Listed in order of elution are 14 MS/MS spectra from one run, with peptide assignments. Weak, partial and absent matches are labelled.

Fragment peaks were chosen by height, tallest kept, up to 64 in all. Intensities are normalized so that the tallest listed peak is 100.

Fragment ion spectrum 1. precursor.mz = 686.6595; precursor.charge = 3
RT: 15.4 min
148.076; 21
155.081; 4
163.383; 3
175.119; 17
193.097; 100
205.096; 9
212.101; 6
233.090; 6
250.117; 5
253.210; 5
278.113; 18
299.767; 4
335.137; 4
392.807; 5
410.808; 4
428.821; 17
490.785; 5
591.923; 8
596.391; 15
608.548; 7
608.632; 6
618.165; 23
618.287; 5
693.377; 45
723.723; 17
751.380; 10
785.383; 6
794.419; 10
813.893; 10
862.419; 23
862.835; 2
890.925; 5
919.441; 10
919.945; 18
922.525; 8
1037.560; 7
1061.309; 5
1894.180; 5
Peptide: no peptide assigned

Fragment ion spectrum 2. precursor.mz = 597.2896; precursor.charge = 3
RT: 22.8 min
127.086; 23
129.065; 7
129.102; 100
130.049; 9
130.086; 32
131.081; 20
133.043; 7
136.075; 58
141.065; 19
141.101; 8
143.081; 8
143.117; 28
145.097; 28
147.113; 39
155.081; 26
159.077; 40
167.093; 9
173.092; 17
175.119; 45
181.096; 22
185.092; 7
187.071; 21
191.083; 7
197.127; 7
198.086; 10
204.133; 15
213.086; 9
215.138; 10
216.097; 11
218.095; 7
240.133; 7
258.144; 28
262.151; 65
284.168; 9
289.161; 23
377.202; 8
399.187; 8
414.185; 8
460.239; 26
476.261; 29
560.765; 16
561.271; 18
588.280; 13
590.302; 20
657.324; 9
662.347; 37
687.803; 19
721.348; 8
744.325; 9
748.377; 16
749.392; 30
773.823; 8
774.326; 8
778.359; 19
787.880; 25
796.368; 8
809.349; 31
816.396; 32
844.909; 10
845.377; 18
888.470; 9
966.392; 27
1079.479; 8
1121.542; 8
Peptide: TGGEDRTQPSVD(cam)LTEK
How sure: 0.25
Alternatives: TGGED(cam)RTQPSVDLTEK 0.05; TGGE(cam)DRTQPSVDLTEK 0.05; another sequence or form 0.65
Same sequence; the site is what is uncertain.
Labelled peaks for the leading candidate:
- y1-H2O, 129.102
- y1-NH3, 130.086
- a2, 131.081
- b2-H2O, 141.065
- y1, 147.113
- b2, 159.077
- b3-H2O, 198.086
- b3, 216.097
- y2-H2O, 258.144
- y3, 377.202
- b8-H2O^2, 414.185
- y13^2, 787.880
- y14^2, 816.396
- y15^2, 844.909
- b8, 845.377

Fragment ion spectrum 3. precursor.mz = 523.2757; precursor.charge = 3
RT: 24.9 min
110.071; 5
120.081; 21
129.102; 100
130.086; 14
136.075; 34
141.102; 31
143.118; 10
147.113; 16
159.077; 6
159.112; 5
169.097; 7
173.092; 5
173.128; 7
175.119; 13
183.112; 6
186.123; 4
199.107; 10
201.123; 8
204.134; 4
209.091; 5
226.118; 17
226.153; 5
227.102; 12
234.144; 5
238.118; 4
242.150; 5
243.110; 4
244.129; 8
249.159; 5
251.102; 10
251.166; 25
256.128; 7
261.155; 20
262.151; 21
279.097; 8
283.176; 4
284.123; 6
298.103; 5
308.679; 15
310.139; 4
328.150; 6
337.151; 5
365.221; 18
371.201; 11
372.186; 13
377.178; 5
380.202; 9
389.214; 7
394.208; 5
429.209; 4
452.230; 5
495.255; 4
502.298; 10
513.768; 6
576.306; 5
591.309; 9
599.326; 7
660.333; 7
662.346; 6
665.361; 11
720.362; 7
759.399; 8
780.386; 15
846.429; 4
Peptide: (cam)-KPETFKDYLQNK
How sure: 0.60
Alternatives: KPE(cam)TFKDYLQNK 0.10; another sequence or form 0.30
Same sequence; the site is what is uncertain.
Labelled peaks for the leading candidate:
- immonium F, 120.081
- y1-H2O, 129.102
- y1-NH3, 130.086
- immonium Y, 136.075
- y1, 147.113
- b1, 186.123
- y2-NH3, 244.129
- y2, 261.155
- b2, 283.176
- int. PET-H2O, 310.139
- int. PET, 328.150
- y3-H2O, 371.201
- y3-NH3, 372.186
- y3, 389.214
- b3-H2O, 394.208
- b7^2, 452.230
- b4-H2O, 495.255
- y4, 502.298
- b5, 660.333
- y5, 665.361
- y6, 780.386

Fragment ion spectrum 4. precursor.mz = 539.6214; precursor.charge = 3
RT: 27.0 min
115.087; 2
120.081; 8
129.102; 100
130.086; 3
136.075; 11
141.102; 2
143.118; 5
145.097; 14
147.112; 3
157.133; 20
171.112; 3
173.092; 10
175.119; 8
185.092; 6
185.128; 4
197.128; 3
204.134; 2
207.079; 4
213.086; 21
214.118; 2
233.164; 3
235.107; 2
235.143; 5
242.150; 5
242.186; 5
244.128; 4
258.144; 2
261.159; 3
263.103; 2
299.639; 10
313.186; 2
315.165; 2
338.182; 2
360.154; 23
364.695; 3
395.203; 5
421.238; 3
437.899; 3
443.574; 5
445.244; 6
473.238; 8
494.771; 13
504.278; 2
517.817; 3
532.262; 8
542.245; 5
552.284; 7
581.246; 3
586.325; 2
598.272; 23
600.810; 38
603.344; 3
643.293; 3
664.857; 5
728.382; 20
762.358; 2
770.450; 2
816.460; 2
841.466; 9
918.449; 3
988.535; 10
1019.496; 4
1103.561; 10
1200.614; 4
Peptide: TAAAVALTGVDKAD(cam)EK
How sure: 0.15
Alternatives: TAAAVALTGVD(cam)KADEK 0.15; another sequence or form 0.70
Same sequence; the site is what is uncertain.
Labelled peaks for the leading candidate:
- y1-H2O, 129.102
- y1-NH3, 130.086
- a2, 145.097
- y1, 147.112
- b2, 173.092
- b3, 244.128
- y2-H2O, 258.144
- b4, 315.165
- y6, 762.358
- y8, 918.449
- y9, 1019.496

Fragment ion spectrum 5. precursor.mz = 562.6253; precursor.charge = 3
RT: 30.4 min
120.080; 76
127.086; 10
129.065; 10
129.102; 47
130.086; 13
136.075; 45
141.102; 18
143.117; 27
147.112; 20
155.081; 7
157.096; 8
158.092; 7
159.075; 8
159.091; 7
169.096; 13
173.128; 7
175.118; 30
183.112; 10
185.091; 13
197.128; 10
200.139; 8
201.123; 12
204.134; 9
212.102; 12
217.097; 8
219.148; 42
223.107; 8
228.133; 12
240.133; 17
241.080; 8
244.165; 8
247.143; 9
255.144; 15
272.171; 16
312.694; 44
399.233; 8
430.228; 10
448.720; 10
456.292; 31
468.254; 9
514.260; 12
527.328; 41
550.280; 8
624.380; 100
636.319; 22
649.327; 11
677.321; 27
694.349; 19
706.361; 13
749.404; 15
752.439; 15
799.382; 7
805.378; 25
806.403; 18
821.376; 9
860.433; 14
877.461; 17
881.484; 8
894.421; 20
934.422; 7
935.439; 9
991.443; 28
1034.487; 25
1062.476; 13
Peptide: RIES(fo)YQEGAPAAIPR
How sure: 0.75
Alternatives: (fo)-RIESYQEGAPAAIPR 0.10
Same sequence; the site is what is uncertain.
Labelled peaks for the leading candidate:
- b2-NH3^2, 127.086
- int. GA, 129.065
- immonium Y, 136.075
- int. AP-CO, 141.102
- y1-NH3, 158.092
- int. AP, 169.096
- y1, 175.118
- int. APA, 240.133
- y2-NH3, 255.144
- y2, 272.171
- y6^2, 312.694
- b3, 399.233
- y4, 456.292
- b4, 514.260
- y5, 527.328
- y6, 624.380
- a5, 649.327
- b5, 677.321
- y8, 752.439
- b6, 805.378
- y9, 881.484
- b7, 934.422
- b8, 991.443
- a9, 1034.487
- b9, 1062.476

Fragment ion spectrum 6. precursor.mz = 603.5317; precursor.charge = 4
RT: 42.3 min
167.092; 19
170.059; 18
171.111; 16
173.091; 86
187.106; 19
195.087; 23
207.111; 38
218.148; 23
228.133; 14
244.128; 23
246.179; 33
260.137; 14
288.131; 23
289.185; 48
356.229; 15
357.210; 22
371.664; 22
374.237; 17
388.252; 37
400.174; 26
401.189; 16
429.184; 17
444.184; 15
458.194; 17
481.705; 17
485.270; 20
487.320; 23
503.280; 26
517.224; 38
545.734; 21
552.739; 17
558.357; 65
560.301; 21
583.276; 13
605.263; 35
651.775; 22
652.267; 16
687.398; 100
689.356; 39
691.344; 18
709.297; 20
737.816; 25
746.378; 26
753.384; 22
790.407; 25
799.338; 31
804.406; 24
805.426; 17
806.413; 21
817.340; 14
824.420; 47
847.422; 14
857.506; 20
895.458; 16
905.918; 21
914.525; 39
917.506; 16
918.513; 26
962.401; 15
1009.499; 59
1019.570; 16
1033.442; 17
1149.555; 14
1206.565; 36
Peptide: TAAYGHFGREDPD(cam)FTWEQVK
How sure: 0.35
Alternatives: TAAYGHFGRED(cam)PDFTWEQVK 0.15; TAAYGHFGRE(cam)DPDFTWEQVK 0.15; another sequence or form 0.35
Same sequence; the site is what is uncertain.
Labelled peaks for the leading candidate:
- b2, 173.091
- b3, 244.128
- y2, 246.179
- y3-H2O, 356.229
- y3-NH3, 357.210
- y3, 374.237
- int. AYGH, 429.184
- int. WEQ, 444.184
- int. GRED, 458.194
- y4-H2O, 485.270
- y4, 503.280
- y5, 689.356
- b13^2, 737.816
- y6, 790.407
- y14^2, 905.918
- y9, 1206.565

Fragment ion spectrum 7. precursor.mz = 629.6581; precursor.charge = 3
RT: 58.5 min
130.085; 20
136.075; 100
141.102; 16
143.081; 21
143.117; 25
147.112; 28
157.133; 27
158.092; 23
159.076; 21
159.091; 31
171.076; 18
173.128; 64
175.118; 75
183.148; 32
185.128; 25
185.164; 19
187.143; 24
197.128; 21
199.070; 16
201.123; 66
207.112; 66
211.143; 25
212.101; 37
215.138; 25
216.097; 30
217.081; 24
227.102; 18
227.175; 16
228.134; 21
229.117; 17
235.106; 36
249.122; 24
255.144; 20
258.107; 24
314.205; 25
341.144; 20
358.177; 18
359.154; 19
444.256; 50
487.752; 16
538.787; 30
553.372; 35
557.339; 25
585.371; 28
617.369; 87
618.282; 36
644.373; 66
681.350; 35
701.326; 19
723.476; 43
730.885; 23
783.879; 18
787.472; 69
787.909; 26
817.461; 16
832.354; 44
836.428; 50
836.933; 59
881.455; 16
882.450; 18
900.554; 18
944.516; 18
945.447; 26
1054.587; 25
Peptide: TNPNVGLDPEALSLATPR with a sodium ion in place of a proton (+21.982 Da); the site is not settled
How sure: 0.90
Labelled peaks:
- y1-NH3, 158.092
- y1, 175.118
- b2-NH3, 199.070
- b2, 216.097
- y2-NH3, 255.144
- int. LSL, 314.205
- y4, 444.256
- y10^2, 538.787
- y5, 557.339
- y6, 644.373
- y13^2, 681.350
- y14^2, 730.885
- y15^2, 787.909
- y16^2, 836.428
- y16^2 M+1, 836.933

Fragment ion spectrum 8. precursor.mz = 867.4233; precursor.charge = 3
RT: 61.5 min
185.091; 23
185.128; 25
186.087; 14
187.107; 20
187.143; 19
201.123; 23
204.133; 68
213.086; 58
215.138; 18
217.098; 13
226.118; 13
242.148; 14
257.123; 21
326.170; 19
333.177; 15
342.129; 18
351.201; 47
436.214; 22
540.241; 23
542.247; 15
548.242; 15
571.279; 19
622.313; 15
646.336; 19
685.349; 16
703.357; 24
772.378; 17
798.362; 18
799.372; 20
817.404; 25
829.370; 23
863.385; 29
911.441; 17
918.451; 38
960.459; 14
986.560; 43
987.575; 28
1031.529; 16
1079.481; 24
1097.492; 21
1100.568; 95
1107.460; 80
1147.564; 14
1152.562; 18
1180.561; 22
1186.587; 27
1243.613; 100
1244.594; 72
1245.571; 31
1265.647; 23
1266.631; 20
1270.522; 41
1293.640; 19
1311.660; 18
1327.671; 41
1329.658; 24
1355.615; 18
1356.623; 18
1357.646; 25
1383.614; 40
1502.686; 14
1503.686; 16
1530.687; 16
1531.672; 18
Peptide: M(ox)RLTQGC(cam)FSFLPDLTDQQIEK(cam)
How sure: 0.35
Alternatives: another sequence or form 0.65
Labelled peaks:
- y1-NH3, 187.107
- y1, 204.133
- int. LPD, 326.170
- y2, 333.177
- b9-H2O^2, 540.241
- int. PDLTD, 542.247
- y10^2, 622.313
- b5, 646.336
- b6-H2O, 685.349
- b6, 703.357
- y6, 817.404
- b7, 863.385
- y7, 918.451
- y8, 1031.529
- b9-H2O, 1079.481
- b9, 1097.492
- b10-CH4SO, 1180.561
- y10, 1243.613
- b11-CH4SO, 1293.640
- b11, 1357.646

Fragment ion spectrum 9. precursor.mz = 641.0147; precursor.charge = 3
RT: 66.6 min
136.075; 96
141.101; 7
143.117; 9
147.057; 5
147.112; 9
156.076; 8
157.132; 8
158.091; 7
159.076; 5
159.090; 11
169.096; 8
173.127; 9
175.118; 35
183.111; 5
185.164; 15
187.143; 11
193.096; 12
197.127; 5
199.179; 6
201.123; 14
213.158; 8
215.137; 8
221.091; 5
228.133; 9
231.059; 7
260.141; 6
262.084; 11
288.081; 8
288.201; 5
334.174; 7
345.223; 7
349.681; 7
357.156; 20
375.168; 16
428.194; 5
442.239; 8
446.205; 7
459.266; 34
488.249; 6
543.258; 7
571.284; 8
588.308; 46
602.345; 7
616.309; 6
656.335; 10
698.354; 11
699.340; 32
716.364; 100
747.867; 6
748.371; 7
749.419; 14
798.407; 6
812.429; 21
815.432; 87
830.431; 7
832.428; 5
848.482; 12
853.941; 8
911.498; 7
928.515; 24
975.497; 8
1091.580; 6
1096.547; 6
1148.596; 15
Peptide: none found

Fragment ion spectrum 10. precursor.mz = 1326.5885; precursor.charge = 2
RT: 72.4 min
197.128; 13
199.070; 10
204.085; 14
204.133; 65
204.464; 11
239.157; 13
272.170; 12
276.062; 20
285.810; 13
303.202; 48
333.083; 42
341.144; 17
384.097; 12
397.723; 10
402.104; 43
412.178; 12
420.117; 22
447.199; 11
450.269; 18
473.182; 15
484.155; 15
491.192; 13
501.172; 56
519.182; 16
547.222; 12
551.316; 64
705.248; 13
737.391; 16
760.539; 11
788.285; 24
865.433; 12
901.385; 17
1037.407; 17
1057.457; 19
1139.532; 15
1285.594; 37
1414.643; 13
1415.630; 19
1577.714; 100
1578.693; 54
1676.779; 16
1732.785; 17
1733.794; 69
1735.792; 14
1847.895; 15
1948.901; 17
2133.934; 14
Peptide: C(cam)DGSVADTLGVYEFD(cam)TNAETFVGK
How sure: 0.35
Alternatives: C(cam)DGSVADTLGVYEFDTNAE(cam)TFVGK 0.35; another sequence or form 0.30
Same sequence; the site is what is uncertain.
Labelled peaks for the leading candidate:
- y2, 204.133
- b2, 276.062
- y3, 303.202
- b3, 333.083
- b4-H2O, 402.104
- b4, 420.117
- y4, 450.269
- a5, 491.192
- b5-H2O, 501.172
- b5, 519.182
- y5, 551.316
- b7, 705.248
- b8-H2O, 788.285
- y8, 865.433
- b11-H2O, 1057.457
- y11, 1285.594
- y12, 1414.643
- y13, 1577.714
- y14, 1676.779
- y15, 1733.794

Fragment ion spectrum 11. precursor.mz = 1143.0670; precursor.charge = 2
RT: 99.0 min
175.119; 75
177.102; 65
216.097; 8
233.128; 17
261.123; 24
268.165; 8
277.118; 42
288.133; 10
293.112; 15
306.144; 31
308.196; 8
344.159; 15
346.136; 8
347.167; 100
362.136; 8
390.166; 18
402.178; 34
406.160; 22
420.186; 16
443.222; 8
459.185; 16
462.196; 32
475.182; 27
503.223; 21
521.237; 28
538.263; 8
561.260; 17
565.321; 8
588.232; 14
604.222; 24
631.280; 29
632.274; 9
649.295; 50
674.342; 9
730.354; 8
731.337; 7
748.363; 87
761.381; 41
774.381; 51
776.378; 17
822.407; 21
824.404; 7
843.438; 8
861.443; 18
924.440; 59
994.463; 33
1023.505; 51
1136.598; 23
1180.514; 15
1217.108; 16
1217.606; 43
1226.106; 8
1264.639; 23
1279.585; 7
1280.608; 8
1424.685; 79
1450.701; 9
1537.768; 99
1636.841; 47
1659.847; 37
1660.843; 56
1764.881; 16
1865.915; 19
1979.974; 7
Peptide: (cam)-FTNTQVIC(cam)QIVYSLVDGDR
How sure: 0.55
Alternatives: another sequence or form 0.45
Labelled peaks:
- y1, 175.119
- a1, 177.102
- int. TN, 216.097
- b2-H2O, 288.133
- b2, 306.144
- int. NTQ, 344.159
- y3, 347.167
- b3-H2O, 402.178
- b3, 420.186
- int. NTQV, 443.222
- y4, 462.196
- b4-H2O, 503.223
- b4, 521.237
- y5, 561.260
- b5-H2O, 631.280
- b5-NH3, 632.274
- b5, 649.295
- y6, 674.342
- b6-H2O, 730.354
- b6-NH3, 731.337
- b6, 748.363
- y7, 761.381
- b7-H2O, 843.438
- b7, 861.443
- y8, 924.440
- y9, 1023.505
- y10, 1136.598
- y11, 1264.639
- y12, 1424.685
- y13, 1537.768
- y14, 1636.841
- y15, 1764.881
- y16, 1865.915
- y17, 1979.974

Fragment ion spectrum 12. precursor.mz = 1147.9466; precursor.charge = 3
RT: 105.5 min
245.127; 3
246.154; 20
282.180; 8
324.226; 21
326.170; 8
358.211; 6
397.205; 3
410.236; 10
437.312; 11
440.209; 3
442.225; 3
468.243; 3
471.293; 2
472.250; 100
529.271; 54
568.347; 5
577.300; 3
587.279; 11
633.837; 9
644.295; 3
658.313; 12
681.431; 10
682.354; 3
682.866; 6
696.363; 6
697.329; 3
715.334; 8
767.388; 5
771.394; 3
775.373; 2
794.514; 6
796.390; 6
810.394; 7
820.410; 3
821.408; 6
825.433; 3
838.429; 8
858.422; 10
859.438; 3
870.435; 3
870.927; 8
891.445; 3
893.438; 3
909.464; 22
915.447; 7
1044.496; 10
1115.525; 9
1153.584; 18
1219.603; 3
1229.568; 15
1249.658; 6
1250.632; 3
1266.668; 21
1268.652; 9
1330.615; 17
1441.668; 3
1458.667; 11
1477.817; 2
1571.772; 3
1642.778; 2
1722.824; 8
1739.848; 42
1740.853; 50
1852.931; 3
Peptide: LVDNPLDAAPFLPLLLPALQTNAE(cam)SIADPEAR
How sure: 0.60
Alternatives: LVDNPLDAAPFLPLLLPALQTNAESIADPE(cam)AR 0.05; LVDNPLDAAPFLPLLLPALQTNAESIAD(cam)PEAR 0.05; another sequence or form 0.30
Same sequence; the site is what is uncertain.
Labelled peaks for the leading candidate:
- int. PF, 245.127
- y2, 246.154
- int. LPA, 282.180
- int. LPL, 324.226
- int. PLD, 326.170
- int. PFL, 358.211
- int. PLDA, 397.205
- int. PALQ, 410.236
- int. LPLL, 437.312
- int. DNPL, 440.209
- b4, 442.225
- int. PLDAA, 468.243
- int. FLPL, 471.293
- y4, 472.250
- int. PFLPL, 568.347
- y5, 587.279
- y6, 658.313
- int. PFLPLL, 681.431
- b7, 767.388
- y7, 771.394
- b8-H2O, 820.410
- b8-NH3, 821.408
- b8, 838.429
- y8, 858.422
- y16^2, 870.435
- b9-H2O, 891.445
- b9, 909.464
- y9, 1044.496
- y10, 1115.525
- b11, 1153.584
- y11, 1229.568
- b12-NH3, 1249.658
- b12, 1266.668
- y12, 1330.615
- y13-NH3, 1441.668
- y13, 1458.667
- y14, 1571.772
- y15, 1642.778
- y16-NH3, 1722.824
- y16, 1739.848
- y16 M+1, 1740.853
- y17, 1852.931

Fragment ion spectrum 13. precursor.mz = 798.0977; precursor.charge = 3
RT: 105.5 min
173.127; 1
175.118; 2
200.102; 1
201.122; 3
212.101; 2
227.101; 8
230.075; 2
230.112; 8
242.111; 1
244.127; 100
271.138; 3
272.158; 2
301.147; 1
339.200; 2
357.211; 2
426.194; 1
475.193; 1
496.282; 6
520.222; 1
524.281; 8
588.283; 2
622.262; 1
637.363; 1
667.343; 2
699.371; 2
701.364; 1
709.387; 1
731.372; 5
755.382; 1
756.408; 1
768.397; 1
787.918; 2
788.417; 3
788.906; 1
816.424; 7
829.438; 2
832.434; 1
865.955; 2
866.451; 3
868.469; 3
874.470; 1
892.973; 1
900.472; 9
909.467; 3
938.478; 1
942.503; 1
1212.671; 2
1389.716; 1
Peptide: no confident match

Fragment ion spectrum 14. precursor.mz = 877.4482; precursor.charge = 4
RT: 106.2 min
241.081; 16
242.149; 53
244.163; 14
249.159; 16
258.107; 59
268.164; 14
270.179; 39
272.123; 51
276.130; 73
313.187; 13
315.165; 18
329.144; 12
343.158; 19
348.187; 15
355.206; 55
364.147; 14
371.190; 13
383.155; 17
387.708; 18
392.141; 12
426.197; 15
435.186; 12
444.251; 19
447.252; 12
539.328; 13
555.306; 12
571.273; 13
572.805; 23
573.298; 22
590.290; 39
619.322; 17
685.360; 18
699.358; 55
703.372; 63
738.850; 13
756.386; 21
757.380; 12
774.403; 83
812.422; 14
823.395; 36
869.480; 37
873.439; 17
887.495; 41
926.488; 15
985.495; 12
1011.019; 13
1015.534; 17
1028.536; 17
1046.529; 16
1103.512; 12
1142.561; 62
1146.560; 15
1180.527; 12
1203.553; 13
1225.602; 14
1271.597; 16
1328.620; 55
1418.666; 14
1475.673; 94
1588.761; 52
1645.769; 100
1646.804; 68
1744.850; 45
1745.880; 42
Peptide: FQGSAVLALQEAAEAYLVGLFE(cam)DTNLC(cam)AIHAK
How sure: 0.65
Alternatives: FQGSAVLALQEAAEAYLVGLFED(cam)TNLC(cam)AIHAK 0.05; another sequence or form 0.30
Same sequence; the site is what is uncertain.
Labelled peaks for the leading candidate:
- int. LQ, 242.149
- int. QE, 258.107
- int. LVG, 270.179
- int. EAA, 272.123
- b2, 276.130
- int. ALQ, 313.187
- int. GSAV, 315.165
- int. QEA, 329.144
- int. AAEA, 343.158
- int. AYL, 348.187
- y3, 355.206
- int. EAY, 364.147
- int. LQE, 371.190
- int. AEAY, 435.186
- y5, 539.328
- b6, 590.290
- b7-H2O, 685.360
- y6, 699.358
- b7, 703.372
- b8-H2O, 756.386
- b8-NH3, 757.380
- b8, 774.403
- y14^2, 823.395
- b9-H2O, 869.480
- b9, 887.495
- y8, 926.488
- y17^2, 1011.019
- b10, 1015.534
- y18^2, 1046.529
- y10, 1142.561
- y20^2, 1146.560
- y11, 1328.620
- y12, 1475.673
- y13, 1588.761
- y14, 1645.769
- y15, 1744.850
- b17-NH3, 1745.880

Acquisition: Sample from Phaeodactylum tricornutum. Sample conditions: material: cells. Proteins were subjected to digestion with trypsin. The mass spectrometer was Q Exactive Plus.